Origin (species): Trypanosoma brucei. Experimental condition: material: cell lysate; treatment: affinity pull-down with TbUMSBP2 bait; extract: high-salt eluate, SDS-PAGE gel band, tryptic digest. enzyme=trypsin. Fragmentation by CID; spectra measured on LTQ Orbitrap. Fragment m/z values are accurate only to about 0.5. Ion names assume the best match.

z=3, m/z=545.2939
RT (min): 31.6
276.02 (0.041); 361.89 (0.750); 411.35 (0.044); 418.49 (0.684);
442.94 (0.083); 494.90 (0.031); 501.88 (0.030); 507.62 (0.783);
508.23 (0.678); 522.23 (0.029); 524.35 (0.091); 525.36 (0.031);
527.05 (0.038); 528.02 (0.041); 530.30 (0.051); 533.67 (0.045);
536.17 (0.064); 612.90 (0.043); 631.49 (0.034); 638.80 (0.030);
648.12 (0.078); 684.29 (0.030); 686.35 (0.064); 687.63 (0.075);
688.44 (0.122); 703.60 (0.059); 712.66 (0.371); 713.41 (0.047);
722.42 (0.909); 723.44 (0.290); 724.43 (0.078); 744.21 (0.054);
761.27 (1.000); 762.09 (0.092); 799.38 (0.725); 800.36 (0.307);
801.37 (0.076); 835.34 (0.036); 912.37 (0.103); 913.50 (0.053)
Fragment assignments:
mz,ion
761.27,y_13^2
722.42,y_6
507.62,y_13^3
361.89,y_6^2
799.38,b_7
418.49,y_7^2
712.66,y_12^2
800.36,b_7 13C
723.44,y_6 13C
912.37,b_8
524.35,b_5
648.12,y_11^2
913.50,b_8 13C
411.35,b_4
525.36,b_5 13C
684.29,b_6
Rank 1: IPEAIC[+57.0215]DIPEHVIK - 99%
PTMs: carbamidomethylation on C6 | Elemental formula: C73H120N18O22S | Theoretical neutral mass: 1632.8545 Da | Precursor error: +3.3 ppm | Share of listed intensity explained: 76% | Backbone bonds with an ion: 8 of 13 | Protein match: Cytosolic nonspecific dipeptidase, putative (Tb10.389.1480, Q389B7) | Taxon: Trypanosoma brucei